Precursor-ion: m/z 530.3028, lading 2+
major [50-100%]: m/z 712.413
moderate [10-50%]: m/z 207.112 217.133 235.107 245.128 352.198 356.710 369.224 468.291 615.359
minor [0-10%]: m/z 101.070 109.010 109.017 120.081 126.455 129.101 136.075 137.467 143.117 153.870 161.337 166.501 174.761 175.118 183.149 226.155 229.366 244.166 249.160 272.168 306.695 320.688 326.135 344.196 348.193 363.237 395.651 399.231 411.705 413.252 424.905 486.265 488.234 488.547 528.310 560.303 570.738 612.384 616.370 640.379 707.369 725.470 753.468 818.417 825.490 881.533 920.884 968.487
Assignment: AYLPFVPPR (99%)
Modifications: none
Molecular formula: C53H78N12O11
Protein match: Thyroid peroxidase (TPO, P07202)
Precursor neutral mass: 1058.591 Da
Identified fragments: y1 175.118, y2 272.168, y3 369.224, y4 468.291, y5 615.359, y6 712.413, y6^2 356.710, y7 825.490, y7^2 413.252, b2 235.107, b3 348.193, y3-NH3 352.198, y8-NH3^2 486.265, a2 207.112, int PF-CO 217.133, int PF 245.128, int PFV 344.196, imm F 120.081, imm Y 136.075

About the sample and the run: Sample from Homo sapiens. Digest: trypsin. Method used for fragmentation: HCD.